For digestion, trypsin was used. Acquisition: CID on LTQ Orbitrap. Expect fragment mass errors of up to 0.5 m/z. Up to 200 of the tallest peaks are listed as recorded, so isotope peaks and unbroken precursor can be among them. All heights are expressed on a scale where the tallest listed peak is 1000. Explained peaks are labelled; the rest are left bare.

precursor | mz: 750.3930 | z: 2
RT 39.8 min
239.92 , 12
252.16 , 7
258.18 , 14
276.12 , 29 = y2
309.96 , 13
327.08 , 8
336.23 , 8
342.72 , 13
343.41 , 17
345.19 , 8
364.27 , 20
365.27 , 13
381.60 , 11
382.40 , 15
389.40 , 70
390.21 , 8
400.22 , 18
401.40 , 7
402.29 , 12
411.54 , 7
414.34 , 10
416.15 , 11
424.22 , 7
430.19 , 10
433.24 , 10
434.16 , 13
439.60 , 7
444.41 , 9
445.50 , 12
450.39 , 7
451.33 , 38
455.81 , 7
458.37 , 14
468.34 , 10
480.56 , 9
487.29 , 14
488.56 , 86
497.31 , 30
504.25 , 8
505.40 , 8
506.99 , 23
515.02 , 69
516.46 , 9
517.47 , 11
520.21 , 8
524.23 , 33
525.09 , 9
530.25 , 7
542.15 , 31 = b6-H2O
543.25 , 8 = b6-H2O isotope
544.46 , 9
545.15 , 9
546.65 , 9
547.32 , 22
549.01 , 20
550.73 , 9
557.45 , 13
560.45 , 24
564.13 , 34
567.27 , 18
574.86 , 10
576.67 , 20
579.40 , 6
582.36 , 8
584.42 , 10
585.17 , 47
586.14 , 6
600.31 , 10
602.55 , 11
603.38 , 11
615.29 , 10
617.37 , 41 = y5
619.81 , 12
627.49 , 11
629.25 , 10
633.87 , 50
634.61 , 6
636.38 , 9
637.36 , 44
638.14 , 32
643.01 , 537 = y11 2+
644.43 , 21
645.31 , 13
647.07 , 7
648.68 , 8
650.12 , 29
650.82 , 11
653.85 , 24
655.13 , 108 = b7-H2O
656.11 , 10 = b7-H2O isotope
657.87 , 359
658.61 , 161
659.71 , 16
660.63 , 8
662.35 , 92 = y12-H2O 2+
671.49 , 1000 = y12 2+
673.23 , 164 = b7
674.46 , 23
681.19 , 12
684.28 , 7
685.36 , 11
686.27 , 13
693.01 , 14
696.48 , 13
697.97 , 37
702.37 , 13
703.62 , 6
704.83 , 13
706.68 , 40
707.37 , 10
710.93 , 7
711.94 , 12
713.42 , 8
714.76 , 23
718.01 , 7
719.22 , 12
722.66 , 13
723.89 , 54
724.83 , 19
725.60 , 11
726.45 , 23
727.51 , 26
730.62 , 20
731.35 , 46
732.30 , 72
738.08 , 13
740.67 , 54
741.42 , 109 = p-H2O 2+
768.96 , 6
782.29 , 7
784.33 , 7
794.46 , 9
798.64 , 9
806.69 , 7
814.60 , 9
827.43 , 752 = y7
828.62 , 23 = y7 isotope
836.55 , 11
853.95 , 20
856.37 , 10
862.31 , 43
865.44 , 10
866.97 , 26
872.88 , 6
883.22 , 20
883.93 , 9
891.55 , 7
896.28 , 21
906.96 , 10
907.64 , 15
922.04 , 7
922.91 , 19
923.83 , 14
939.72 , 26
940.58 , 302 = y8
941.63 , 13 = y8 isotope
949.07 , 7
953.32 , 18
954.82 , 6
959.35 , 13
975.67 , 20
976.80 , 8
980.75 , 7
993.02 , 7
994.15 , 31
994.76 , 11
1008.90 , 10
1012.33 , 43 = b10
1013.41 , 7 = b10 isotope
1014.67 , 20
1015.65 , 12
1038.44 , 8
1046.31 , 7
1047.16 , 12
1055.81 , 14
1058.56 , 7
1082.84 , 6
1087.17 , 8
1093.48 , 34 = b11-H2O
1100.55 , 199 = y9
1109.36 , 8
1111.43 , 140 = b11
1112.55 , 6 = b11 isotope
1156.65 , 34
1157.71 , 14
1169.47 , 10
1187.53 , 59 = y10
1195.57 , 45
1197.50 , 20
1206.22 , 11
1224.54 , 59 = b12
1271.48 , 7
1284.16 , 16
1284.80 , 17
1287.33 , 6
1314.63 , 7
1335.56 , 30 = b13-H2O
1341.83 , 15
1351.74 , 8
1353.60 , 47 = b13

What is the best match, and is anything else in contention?
* SAGPSC(cam)LPLEVLEK - 0.99